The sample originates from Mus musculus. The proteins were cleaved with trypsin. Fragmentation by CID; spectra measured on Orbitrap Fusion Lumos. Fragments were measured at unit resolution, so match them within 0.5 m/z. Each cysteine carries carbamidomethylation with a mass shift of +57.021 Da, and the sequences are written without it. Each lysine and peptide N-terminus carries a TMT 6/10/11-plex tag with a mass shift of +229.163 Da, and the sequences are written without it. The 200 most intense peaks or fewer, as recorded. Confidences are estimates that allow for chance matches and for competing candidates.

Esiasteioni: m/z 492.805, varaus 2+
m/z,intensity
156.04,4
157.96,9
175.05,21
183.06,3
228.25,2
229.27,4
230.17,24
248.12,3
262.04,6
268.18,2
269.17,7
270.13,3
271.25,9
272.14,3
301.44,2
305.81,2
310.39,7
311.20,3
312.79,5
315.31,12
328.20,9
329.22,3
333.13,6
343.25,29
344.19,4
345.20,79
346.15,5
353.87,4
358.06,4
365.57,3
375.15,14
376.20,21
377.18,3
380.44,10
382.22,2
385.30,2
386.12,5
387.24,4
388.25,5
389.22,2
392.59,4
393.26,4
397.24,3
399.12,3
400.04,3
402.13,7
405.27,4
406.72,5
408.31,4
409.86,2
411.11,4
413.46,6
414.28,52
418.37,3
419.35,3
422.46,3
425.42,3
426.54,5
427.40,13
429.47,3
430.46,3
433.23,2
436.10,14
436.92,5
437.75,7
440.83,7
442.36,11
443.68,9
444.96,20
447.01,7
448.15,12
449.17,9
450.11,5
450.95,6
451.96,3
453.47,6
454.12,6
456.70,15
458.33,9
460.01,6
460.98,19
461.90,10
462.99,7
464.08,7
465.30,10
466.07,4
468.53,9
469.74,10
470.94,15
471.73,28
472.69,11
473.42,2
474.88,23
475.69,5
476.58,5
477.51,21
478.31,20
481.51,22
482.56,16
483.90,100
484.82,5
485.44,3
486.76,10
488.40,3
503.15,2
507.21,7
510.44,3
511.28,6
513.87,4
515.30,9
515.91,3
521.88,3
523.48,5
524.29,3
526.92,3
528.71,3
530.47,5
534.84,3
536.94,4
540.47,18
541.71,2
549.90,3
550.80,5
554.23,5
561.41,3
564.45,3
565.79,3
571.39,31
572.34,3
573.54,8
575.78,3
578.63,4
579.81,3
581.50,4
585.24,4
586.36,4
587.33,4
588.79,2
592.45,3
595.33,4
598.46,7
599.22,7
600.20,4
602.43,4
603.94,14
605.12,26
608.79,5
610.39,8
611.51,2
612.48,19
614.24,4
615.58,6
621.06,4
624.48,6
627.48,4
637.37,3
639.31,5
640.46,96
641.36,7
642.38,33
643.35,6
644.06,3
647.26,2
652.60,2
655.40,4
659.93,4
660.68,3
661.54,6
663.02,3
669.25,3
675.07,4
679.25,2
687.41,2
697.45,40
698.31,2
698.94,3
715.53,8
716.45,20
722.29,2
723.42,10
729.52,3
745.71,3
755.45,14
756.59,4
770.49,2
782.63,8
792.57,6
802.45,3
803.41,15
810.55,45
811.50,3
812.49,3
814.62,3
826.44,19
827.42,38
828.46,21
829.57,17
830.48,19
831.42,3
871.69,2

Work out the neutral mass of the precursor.
First m/z − 1.00728, then × 2: 983.595 Da.

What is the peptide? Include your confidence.
1. LAPEGLR, 95%

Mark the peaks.
175.05 -> y1, 345.20 -> y3, 571.39 -> y5, 642.38 -> y6, 343.25 -> b1, 414.28 -> b2, 640.46 -> b4, 697.45 -> b5, 810.55 -> b6, 328.20 -> y3-NH3, 315.31 -> a1, 483.90 -> precursor-H2O²⁺, 572.34 -> y5 iso1, 641.36 -> b4 iso1, 643.35 -> y6 iso1, 698.31 -> b5 iso1, 811.50 -> b6 iso1

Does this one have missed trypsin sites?
Zero.

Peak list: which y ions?
y1, y3, y5 and y6.